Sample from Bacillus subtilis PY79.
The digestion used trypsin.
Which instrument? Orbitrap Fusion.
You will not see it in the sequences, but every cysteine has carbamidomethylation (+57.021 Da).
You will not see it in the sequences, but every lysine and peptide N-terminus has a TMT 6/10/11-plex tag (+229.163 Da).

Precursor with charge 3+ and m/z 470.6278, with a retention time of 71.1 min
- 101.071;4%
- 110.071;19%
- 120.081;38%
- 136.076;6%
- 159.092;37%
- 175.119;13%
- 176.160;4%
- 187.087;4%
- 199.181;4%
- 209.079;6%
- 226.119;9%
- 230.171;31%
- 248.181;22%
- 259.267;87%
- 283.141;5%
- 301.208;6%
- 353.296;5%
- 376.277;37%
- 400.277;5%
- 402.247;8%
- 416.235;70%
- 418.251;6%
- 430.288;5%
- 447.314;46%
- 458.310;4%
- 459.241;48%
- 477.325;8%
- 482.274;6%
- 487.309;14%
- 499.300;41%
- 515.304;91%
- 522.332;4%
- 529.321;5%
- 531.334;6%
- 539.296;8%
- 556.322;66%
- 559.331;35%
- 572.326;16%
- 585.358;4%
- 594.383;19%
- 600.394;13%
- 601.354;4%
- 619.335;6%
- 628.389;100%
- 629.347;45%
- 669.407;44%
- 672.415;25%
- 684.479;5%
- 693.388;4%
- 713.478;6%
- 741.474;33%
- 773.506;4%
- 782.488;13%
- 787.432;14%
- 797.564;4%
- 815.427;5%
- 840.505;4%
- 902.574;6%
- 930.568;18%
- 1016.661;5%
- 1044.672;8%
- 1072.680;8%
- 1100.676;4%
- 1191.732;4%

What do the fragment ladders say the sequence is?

Precursor: m/z 470.6278; charge: 3+; neutral mass: 1408.862 Da.

Start at 19.018 (water plus a proton) and follow the y series from the C-terminus:
y1 175.119: +156.101 = R
y3 402.247: +227.128 = perhaps A + R, or L/I + N, or Q + V (order unknown)
y4 499.300: +97.053 = P
y5 556.322: +57.022 = G
y6 669.407: +113.085 = L/I
y7 782.488: +113.081 = L/I
How far from the last y ion to MH+? 627.38 = an unread stretch

b series, read from the N-terminus, beginning at a proton (1.007):
b1 301.208: +300.201 = A with the terminal +229.16
b2 416.235: +115.027 = D
b3 515.304: +99.069 = V
b4 628.389: +113.085 = L/I
b5 741.474: +113.085 = L/I

Sequence with mass gaps: ADVLLLGP<227.128>R. Any L could be I.

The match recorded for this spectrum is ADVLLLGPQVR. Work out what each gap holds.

Gap 227.128 -> QV (227.127)
Peptide mass: 1408.860 Da (calculated).

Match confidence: 99%
Peak labels: 101.071 = imm. Q, 175.119 = y1+, 226.119 = internal PQ, 230.171 = tag ion, 283.141 = internal GPQ, 301.208 = b1+, 402.247 = y3+, 416.235 = b2+, 482.274 = y4-NH3+, 487.309 = a3+, 499.300 = y4+, 515.304 = b3+, 539.296 = y5-NH3+, 556.322 = y5+, 600.394 = a4+, 628.389 = b4+, 669.407 = y6+, 713.478 = a5+, 741.474 = b5+, 782.488 = y7+
Likely co-fragmented peptide: GGDLGWFAK (3+, m/z 470.27): 376.277 = y1+, 447.314 = y2+, 459.241 = b3+, 572.326 = b4+, 594.383 = y3+, 629.347 = b5+, 815.427 = b6+